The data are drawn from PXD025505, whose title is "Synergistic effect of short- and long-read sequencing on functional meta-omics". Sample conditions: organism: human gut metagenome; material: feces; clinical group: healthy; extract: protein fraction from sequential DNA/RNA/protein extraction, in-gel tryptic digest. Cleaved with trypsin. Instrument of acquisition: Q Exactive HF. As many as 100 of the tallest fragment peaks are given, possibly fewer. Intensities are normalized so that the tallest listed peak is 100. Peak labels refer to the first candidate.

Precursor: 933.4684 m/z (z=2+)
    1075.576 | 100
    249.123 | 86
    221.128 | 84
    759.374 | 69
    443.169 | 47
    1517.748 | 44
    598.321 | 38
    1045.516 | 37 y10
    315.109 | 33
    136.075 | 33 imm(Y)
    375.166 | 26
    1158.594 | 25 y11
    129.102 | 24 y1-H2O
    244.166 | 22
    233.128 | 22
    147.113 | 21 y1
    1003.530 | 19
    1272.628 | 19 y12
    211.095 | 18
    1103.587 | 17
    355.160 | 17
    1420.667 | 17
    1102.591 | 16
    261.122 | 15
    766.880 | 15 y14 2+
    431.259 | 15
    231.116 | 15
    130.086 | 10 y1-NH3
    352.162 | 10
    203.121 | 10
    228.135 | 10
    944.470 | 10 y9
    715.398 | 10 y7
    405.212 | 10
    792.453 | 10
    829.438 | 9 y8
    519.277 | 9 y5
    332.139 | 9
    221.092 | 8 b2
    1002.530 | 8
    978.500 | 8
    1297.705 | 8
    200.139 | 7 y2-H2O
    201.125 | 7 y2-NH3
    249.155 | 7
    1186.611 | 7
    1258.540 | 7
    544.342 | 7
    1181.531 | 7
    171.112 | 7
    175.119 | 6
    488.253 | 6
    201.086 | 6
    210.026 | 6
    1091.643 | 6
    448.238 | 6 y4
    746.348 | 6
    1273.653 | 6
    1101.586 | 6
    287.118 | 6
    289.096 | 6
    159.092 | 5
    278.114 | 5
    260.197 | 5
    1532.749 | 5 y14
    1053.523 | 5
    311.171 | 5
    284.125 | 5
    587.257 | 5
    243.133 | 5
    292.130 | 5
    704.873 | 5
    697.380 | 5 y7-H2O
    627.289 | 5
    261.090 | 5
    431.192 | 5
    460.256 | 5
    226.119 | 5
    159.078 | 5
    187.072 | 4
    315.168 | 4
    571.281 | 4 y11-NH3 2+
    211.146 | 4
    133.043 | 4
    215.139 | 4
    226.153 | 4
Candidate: YGLPYNLTDNPVAETAK
Match confidence: 99%
PTMs: none
Formula: C84H128N20O28
Calculated mass: 1864.9207 Da
Precursor error: +0.8 ppm
Explained intensity: 21%
Backbone bonds with an ion: 11 of 16
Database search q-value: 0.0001
Observed mass: 1864.922 Da